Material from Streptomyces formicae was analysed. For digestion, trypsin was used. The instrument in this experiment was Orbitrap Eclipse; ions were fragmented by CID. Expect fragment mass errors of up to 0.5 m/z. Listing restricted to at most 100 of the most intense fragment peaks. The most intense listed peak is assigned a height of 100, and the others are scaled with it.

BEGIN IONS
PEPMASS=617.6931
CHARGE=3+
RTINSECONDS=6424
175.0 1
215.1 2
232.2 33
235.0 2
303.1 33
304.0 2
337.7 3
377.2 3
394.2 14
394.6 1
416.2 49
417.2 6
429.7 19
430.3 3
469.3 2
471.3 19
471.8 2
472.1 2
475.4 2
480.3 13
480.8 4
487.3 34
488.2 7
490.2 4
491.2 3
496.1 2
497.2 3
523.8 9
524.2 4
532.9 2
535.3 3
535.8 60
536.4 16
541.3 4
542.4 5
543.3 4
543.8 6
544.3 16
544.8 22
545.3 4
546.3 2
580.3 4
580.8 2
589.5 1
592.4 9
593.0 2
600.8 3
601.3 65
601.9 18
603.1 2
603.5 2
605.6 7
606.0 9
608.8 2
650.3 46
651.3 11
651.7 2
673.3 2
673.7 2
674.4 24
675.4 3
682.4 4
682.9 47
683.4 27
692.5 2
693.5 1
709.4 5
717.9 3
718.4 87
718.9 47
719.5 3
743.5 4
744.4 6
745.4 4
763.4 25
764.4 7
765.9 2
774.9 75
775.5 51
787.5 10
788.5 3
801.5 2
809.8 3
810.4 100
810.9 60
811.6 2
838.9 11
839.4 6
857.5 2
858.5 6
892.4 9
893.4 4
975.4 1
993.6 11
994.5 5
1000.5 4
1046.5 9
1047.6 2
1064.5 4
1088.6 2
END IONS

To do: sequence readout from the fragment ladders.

Charge 3+ and m/z 617.6931 put the neutral mass of the precursor at 1850.057 Da.

The y series is read from the C-terminus and starts from water plus a proton (19.018):
y2 232.2: +213.2 = a mass that would fit G + R, or N + V
y3 303.1: +70.9 = A
y4 416.2: +113.1 = L/I
y5 487.3: +71.1 = A
y6 650.3: +163.0 = Y
y7 763.4: +113.1 = L/I
y8 892.4: +129.0 = E
y9 993.6: +101.2 = T
y10 1064.5: +70.9 = A
Last y ion to whole peptide (MH+): 786.6 = a stretch that the mass alone does not identify

b series from the N-terminal end, starting value H+ (1.007):
b2 475.4: +474.4 = a mass that would fit A + V, or G + L/I, after taking off the terminal +304.21
b ion 603.5: +128.1 = a mass that would fit Q, or A + G
b ion 674.4: +70.9 = A
b ion 787.5: +113.1 = L/I
b ion 858.5: +71.0 = A
b ion 1088.6: +230.1 = a mass that would fit D + D, or E + T, or M + V

Sequence with mass gaps: [gap 474.4][gap 128.1]ALATELYALA[gap 213.2]. Mass does not tell L from I, so L stands for either.

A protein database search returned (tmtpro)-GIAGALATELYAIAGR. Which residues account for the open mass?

(tmtpro)-GI accounts for the 474.4 gap (calc. 474.313).
AG accounts for the 128.1 gap (calc. 128.059).
GR accounts for the 213.2 gap (calc. 213.123).
Calculated mass 1850.059 Da; observed 1850.057 Da.

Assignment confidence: very high
What each peak is: y2 232.2 | y3 303.1 | b6 2+ 394.2 | y4 416.2 | y4 M+1 417.2 | b7 2+ 429.7 | y5-H2O 469.3 | b8-H2O 2+ 471.3 | b2 475.4 | b8 2+ 480.3 | y5 487.3 | y9 2+ 497.2 | y10-H2O 2+ 523.8 | y10 2+ 532.9 | b9-H2O 2+ 535.8 | b9 2+ 544.8 | b10-H2O 2+ 592.4 | b10 2+ 601.3 | b4 603.5 | y6 650.3 | y6 M+1 651.3 | b5 674.4 | b5 M+1 675.4 | b11 2+ 682.9 | b12 2+ 718.4 | y7 763.4 | y7 M+1 764.4 | b13 2+ 774.9 | b6 787.5 | b6 M+1 788.5 | b14 2+ 810.4 | b15 2+ 838.9 | b7 858.5 | y8 892.4 | y8 M+1 893.4 | y9 993.6 | y9 M+1 994.5 | y10-H2O 1046.5 | y10 1064.5 | b9 1088.6